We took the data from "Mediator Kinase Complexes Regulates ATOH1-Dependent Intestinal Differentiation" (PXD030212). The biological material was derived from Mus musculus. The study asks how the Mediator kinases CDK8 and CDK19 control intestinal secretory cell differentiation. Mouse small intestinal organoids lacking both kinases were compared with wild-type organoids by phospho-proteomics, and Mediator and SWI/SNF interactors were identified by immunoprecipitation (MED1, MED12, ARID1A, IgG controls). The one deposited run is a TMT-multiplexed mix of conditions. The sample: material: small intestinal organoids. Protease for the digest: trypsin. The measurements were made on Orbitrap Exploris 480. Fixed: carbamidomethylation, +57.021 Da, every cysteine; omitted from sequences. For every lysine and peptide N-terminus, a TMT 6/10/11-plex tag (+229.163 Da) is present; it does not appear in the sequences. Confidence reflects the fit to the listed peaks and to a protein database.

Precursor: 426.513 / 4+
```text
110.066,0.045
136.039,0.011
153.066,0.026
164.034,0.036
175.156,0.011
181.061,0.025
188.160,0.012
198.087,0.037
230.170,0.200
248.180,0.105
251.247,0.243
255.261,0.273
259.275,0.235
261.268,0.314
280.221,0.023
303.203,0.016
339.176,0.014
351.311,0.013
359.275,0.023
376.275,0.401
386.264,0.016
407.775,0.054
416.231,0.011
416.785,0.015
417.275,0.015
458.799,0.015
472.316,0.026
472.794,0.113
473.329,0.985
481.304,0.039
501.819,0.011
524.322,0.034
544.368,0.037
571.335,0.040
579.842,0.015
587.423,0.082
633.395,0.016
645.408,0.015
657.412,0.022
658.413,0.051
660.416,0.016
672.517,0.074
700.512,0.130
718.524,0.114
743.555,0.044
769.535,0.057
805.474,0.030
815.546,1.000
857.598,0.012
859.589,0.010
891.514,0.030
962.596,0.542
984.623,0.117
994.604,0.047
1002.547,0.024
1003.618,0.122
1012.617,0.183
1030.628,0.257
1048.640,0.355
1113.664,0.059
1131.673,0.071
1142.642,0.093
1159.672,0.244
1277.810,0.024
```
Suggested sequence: KLNESQ[Deamidated]APK
Reliability: medium
Next best: KLN[Deamidated]ESQAPK - very low
Localization is not certain.
Protein: Immunoglobulin G-binding protein A (spa, P38507)
Taxon: Staphylococcus aureus
Fragment assignments for the leading candidate:
```text
110.066,0.045 none
136.039,0.011 none
153.066,0.026 none
164.034,0.036 none
175.156,0.011 none
181.061,0.025 none
188.160,0.012 none
198.087,0.037 none
230.170,0.200 cleaved tag
248.180,0.105 none
251.247,0.243 none
255.261,0.273 none
259.275,0.235 none
261.268,0.314 none
280.221,0.023 none
303.203,0.016 none
339.176,0.014 none
351.311,0.013 none
359.275,0.023 none
376.275,0.401 y1
386.264,0.016 none
407.775,0.054 none
416.231,0.011 none
416.785,0.015 none
417.275,0.015 none
458.799,0.015 none
472.316,0.026 none
472.794,0.113 none
473.329,0.985 y2
481.304,0.039 none
501.819,0.011 none
524.322,0.034 none
544.368,0.037 y3
571.335,0.040 b6-H2O²⁺
579.842,0.015 none
587.423,0.082 b1
633.395,0.016 none
645.408,0.015 none
657.412,0.022 none
658.413,0.051 none
660.416,0.016 none
672.517,0.074 a2
700.512,0.130 b2
718.524,0.114 none
743.555,0.044 none
769.535,0.057 none
805.474,0.030 none
815.546,1.000 none
857.598,0.012 none
859.589,0.010 none
891.514,0.030 none
962.596,0.542 none
984.623,0.117 none
994.604,0.047 none
1002.547,0.024 none
1003.618,0.122 none
1012.617,0.183 b5-H2O
1030.628,0.257 b5
1048.640,0.355 none
1113.664,0.059 none
1131.673,0.071 a6
1142.642,0.093 b6-NH3
1159.672,0.244 b6
1277.810,0.024 none
```